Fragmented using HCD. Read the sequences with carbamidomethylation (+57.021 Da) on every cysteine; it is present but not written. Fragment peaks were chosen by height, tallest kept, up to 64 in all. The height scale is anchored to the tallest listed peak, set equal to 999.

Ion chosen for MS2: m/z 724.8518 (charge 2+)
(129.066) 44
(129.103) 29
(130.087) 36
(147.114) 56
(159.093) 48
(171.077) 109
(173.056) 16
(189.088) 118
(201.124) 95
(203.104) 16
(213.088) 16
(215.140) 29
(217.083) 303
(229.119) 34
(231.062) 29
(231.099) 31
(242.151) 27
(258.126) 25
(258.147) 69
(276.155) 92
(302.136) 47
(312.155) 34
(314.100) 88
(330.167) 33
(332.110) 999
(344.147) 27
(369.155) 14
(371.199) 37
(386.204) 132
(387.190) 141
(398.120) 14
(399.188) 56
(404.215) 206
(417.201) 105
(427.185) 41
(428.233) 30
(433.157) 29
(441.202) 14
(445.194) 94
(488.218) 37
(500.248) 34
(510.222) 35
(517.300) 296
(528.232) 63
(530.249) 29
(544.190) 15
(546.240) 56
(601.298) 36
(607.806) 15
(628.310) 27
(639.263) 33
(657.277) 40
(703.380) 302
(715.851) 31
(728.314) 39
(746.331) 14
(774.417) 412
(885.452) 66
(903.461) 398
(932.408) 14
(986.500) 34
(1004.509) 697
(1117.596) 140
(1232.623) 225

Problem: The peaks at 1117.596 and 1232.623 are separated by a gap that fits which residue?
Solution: They sit 115.027 apart, and that matches aspartate (D) (residue mass 115.027).

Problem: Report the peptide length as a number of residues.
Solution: 12 amino acid residues.

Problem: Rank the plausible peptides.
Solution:
  TDDLTEAWLQEK, probability 99%

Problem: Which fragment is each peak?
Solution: y1-H2O+ at 129.103, y1-NH3+ at 130.087, y1+ at 147.114, imm(W) at 159.093, a2+ at 189.088, int DL-CO at 201.124, int TE-CO at 203.104, int TE-H2O at 213.088, int LT at 215.140, b2+ at 217.083, int DL at 229.119, int DD at 231.062, int TE at 231.099, int LQ at 242.151, int AW at 258.126, y2-H2O+ at 258.147, y2+ at 276.155, int TEA at 302.136, int DLT-H2O at 312.155, b3-H2O+ at 314.100, int DLT at 330.167, b3+ at 332.110, int DDL at 344.147, y3-H2O+ at 386.204, y3-NH3+ at 387.190, y3+ at 404.215, a4+ at 417.201, b4-H2O+ at 427.185, int WLQ at 428.233, b4+ at 445.194, int TEAW at 488.218, y4+ at 517.300, b5-H2O+ at 528.232, b5+ at 546.240, y10-H2O++ at 607.806, b6-H2O+ at 657.277, y5+ at 703.380, precursor-H2O++ at 715.851, b7-H2O+ at 728.314, y6+ at 774.417, y7-H2O+ at 885.452, y7+ at 903.461, b8+ at 932.408, y8-H2O+ at 986.500, y8+ at 1004.509, y9+ at 1117.596, y10+ at 1232.623

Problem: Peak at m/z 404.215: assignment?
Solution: The annotation at m/z 404.215 is y3+, which stands for the last 3 residues (QEK), charge 1+.

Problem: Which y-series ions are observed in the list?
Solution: y1, y2, y3, y4, y5, y6, y7, y8, y9 and y10.

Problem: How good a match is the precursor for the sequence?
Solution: Against the calculated m/z of 724.8488, the error is +4.1 ppm.